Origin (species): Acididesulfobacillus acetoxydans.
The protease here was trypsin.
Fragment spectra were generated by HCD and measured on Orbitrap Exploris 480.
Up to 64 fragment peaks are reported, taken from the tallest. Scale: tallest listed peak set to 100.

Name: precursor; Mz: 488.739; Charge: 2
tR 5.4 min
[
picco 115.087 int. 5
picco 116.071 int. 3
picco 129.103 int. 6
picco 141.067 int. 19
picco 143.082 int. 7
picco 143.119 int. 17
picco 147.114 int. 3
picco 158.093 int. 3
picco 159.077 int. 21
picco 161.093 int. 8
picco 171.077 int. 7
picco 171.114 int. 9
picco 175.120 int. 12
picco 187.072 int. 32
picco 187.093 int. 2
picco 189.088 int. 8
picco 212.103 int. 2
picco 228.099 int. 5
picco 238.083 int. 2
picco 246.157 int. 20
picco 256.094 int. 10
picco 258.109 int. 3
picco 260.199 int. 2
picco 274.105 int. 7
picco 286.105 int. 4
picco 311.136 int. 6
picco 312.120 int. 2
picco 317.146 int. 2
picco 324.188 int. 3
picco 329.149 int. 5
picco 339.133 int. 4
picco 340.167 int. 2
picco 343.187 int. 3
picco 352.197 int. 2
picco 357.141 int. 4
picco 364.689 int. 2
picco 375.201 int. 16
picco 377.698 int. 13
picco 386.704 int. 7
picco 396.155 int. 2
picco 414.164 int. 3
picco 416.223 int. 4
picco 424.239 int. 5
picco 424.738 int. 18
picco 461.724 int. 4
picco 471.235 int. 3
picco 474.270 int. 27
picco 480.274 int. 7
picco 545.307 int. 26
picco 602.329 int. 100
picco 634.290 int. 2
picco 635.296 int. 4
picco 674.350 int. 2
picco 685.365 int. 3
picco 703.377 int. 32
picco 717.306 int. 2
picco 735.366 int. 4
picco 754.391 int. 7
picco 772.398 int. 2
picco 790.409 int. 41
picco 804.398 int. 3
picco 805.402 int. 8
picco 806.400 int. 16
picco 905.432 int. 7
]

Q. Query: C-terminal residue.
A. The residue is arginine (R).

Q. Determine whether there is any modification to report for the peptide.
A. No.

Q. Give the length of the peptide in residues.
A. Residues: 10.

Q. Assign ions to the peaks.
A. 175.120: y1+ | 246.157: y2+ | 375.201: y3+ | 474.270: y4+ | 545.307: y5+ | 602.329: y6+ | 703.377: y7+ | 790.409: y8+ | 905.432: y9+ | 187.072: b2+ | 274.105: b3+ | 158.093: y1-NH3+ | 685.365: y7-H2O+ | 343.187: y7-H2O++ | 772.398: y8-H2O+ | 386.704: y8-H2O++ | 256.094: b3-H2O+ | 357.141: b4-H2O+ | 414.164: b5-H2O+ | 159.077: a2+ | 143.119: internal AV-CO | 161.093: internal ST-CO | 171.077: internal ST-H2O | 171.114: internal AV | 189.088: internal ST | 317.146: internal STGA

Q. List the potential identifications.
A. ADSTGAVEAR (near certain, 99%)

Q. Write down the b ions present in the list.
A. b2 and b3.

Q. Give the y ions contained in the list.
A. y1, y2, y3, y4, y5, y6, y7, y8 and y9.

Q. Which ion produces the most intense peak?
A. mz=602.329; ion=y6+; description=the last 6 residues (GAVEAR), charge 1+

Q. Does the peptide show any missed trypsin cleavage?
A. None.